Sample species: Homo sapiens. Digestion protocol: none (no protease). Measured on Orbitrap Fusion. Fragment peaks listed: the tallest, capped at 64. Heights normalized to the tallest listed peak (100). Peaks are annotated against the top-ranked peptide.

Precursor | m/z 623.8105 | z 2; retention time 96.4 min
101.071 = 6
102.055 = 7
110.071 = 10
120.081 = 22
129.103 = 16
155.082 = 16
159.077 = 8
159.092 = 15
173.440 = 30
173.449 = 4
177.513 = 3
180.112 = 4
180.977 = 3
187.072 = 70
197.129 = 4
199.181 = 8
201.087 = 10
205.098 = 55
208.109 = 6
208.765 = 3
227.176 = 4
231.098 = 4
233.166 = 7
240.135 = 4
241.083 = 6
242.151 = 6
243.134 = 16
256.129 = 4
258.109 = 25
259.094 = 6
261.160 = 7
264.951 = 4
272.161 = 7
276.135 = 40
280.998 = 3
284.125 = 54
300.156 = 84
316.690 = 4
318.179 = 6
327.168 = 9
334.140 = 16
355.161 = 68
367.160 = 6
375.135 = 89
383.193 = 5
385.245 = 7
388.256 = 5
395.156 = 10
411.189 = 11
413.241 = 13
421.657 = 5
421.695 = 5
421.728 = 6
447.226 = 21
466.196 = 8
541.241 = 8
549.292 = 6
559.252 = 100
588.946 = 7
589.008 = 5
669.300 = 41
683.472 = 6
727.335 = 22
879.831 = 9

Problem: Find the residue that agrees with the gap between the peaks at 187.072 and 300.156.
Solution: The spacing of 113.084 matches leucine or isoleucine (L/I), whose residue mass is 113.084.

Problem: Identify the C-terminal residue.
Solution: Tryptophan [W].

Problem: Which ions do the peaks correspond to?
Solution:
y1: 205.098
y2: 276.135
y5: 559.252
b2: 187.072
b3: 300.156
b4: 413.241
y5-H2O: 541.241
y6-H2O: 669.300
a2: 159.077
a3: 272.161
a4: 385.245
PG internal: 155.082
LL-CO internal: 199.181
EA internal: 201.087
LL internal: 227.176
LF-CO internal: 233.166
EL internal: 243.134
GEA internal: 258.109
LF internal: 261.160
PGE internal: 284.125
PGEA internal: 355.161
immonium Q: 101.071
immonium E: 102.055
immonium F: 120.081
immonium W: 159.092

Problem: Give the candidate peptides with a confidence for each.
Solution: GELLFQPGEAW, 0.99